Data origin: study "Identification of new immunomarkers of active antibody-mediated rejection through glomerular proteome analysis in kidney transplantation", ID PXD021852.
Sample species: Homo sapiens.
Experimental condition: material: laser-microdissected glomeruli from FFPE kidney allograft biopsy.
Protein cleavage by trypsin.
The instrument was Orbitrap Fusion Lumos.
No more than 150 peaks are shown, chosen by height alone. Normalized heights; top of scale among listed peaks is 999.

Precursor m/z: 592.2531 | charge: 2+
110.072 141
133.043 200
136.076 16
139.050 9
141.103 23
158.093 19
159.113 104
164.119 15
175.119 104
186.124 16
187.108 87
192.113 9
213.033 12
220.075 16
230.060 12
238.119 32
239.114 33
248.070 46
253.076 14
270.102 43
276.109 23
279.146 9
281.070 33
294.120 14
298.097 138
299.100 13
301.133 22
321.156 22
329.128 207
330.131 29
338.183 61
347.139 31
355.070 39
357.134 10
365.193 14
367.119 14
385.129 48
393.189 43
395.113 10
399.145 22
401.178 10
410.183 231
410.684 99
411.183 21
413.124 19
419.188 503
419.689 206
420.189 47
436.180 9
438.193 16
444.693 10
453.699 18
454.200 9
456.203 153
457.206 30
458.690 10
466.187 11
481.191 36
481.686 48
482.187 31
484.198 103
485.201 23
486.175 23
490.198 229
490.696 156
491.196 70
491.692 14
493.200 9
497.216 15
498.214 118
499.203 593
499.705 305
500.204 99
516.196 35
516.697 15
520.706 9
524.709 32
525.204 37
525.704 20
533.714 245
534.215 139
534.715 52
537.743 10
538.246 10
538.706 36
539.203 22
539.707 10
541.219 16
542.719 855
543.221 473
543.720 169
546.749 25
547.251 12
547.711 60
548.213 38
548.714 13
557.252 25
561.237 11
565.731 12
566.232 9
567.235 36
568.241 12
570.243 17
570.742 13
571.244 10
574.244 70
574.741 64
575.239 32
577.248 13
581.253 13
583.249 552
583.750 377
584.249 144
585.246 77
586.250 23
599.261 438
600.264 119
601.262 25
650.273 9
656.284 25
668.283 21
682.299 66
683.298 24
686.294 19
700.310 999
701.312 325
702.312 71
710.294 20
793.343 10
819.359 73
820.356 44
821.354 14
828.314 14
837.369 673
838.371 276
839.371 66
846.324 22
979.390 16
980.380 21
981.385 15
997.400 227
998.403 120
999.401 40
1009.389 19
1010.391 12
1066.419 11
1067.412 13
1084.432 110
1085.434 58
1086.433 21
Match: VSC(cam)HTTC(cam)YR (prob. 99%)
PTMs: carbamidomethylation on C3 and carbamidomethylation on C7
Molecular formula: C47H74N16O16S2
Monoisotopic mass: 1182.4910 Da
Intensity explained: 89%
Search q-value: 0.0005
Measured neutral mass: 1182.492 Da
Identified fragments:
| m/z | ion |
|---|---|
| 175.119 | y1 |
| 338.183 | y2 |
| 498.214 | y3 |
| 599.261 | y4 |
| 700.310 | y5 |
| 837.369 | y6 |
| 419.188 | y6^2 |
| 997.400 | y7 |
| 499.203 | y7^2 |
| 1084.432 | y8 |
| 542.719 | y8^2 |
| 187.108 | b2 |
| 347.139 | b3 |
| 484.198 | b4 |
| 686.294 | b6 |
| 846.324 | b7 |
| 1009.389 | b8 |
| 158.093 | y1-NH3 |
| 321.156 | y2-NH3 |
| 481.191 | y3-NH3 |
| 581.253 | y4-H2O |
| 682.299 | y5-H2O |
| 819.359 | y6-H2O |
| 410.183 | y6-H2O^2 |
| 979.390 | y7-H2O |
| 980.380 | y7-NH3 |
| 490.198 | y7-H2O^2 |
| 1066.419 | y8-H2O |
| 1067.412 | y8-NH3 |
| 533.714 | y8-H2O^2 |
| 329.128 | b3-H2O |
| 466.187 | b4-H2O |
| 567.235 | b5-H2O |
| 668.283 | b6-H2O |
| 828.314 | b7-H2O |
| 159.113 | a2 |
| 456.203 | a4 |
| 583.249 | prec-H2O^2 |
| 220.075 | internal-SC(cam)-CO |
| 230.060 | internal-SC(cam)-H2O |
| 239.114 | internal-HT |
| 248.070 | internal-SC(cam) |
| 270.102 | internal-C(cam)H-CO |
| 298.097 | internal-C(cam)H |
| 367.119 | internal-SC(cam)H-H2O |
| 385.129 | internal-SC(cam)H |
| 399.145 | internal-C(cam)HT |
| 486.175 | internal-SC(cam)HT |
| 110.072 | immonium H |
| 133.043 | immonium C(cam) |
| 136.076 | immonium Y |
| 299.100 | internal-C(cam)H isotope |
| 330.131 | b3-H2O isotope |
| 410.684 | y6-H2O^2 isotope |
| 411.183 | y6-H2O^2 2nd isotope |
| 419.689 | y6^2 isotope |
| 420.189 | y6^2 2nd isotope |
| 457.206 | a4 isotope |
| 485.201 | b4 isotope |
| 490.696 | y7-H2O^2 isotope |
| 491.196 | y7-H2O^2 2nd isotope |
| 491.692 | y7-H2O^2 3rd isotope |
| 499.705 | y7^2 isotope |
| 500.204 | y7^2 2nd isotope |
| 534.215 | y8-H2O^2 isotope |
| 534.715 | y8-H2O^2 2nd isotope |
| 543.221 | y8^2 isotope |
| 543.720 | y8^2 2nd isotope |
| 568.241 | b5-H2O isotope |
| 583.750 | prec-H2O^2 isotope |
| 584.249 | prec-H2O^2 2nd isotope |
| 600.264 | y4 isotope |
| 601.262 | y4 2nd isotope |
| 683.298 | y5-H2O isotope |
| 701.312 | y5 isotope |
| 702.312 | y5 2nd isotope |
| 820.356 | y6-H2O isotope |
| 821.354 | y6-H2O 2nd isotope |
| 838.371 | y6 isotope |
| 839.371 | y6 2nd isotope |
| 981.385 | y7-NH3 isotope |
| 998.403 | y7 isotope |
| 999.401 | y7 2nd isotope |
| 1010.391 | b8 isotope |
| 1085.434 | y8 isotope |
| 1086.433 | y8 2nd isotope |